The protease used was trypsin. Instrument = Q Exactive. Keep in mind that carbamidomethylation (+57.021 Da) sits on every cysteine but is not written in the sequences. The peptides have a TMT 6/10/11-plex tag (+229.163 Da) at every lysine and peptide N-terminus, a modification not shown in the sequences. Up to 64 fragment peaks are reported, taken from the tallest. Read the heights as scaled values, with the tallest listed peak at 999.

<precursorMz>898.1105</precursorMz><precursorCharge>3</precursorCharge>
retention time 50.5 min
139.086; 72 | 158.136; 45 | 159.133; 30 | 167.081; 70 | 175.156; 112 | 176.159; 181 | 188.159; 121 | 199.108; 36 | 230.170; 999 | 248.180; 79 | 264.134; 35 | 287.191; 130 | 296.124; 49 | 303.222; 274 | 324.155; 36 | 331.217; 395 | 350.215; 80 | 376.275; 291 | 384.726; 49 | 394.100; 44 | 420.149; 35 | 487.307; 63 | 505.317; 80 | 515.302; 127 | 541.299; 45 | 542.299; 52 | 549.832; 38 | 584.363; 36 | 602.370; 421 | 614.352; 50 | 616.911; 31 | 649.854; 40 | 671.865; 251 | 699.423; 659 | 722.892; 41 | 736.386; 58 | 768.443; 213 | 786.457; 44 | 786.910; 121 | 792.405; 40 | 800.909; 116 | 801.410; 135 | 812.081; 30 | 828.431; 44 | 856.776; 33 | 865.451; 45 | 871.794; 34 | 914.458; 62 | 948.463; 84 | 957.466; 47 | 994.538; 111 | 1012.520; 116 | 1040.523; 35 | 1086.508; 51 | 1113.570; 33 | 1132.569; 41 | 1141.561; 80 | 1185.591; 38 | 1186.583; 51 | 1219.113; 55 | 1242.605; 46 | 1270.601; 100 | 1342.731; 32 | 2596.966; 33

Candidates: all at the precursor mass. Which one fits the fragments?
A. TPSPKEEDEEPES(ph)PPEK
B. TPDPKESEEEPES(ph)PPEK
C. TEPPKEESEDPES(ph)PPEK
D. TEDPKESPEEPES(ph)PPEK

A.

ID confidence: almost certain
What each peak is:
m/z 230.170: cleaved tag
m/z 699.423: y4
m/z 602.370: y3
m/z 331.217: b1
m/z 376.275: y1
m/z 303.222: a1
m/z 671.865: b8^2+
m/z 768.443: y5-H3PO4
m/z 801.410: b10^2+ isotope
m/z 515.302: b3
m/z 800.909: b10^2+
m/z 994.538: y7-H3PO4
m/z 948.463: b13-H3PO4^2+
m/z 350.215: y4^2+
m/z 505.317: y2
m/z 487.307: a3
m/z 736.386: b9^2+
m/z 614.352: b7^2+
m/z 384.726: y5-H3PO4^2+
m/z 957.466: internal-PKEEDE
m/z 865.451: p-H3PO4^3+
m/z 394.100: internal-PES(ph)
m/z 828.431: internal-PKEED
m/z 1132.569: y16-H3PO4^2+
m/z 549.832: b6^2+
m/z 324.155: internal-PPE
m/z 584.363: y3-H2O
m/z 1040.523: y14-H3PO4^2+
m/z 1342.731: b8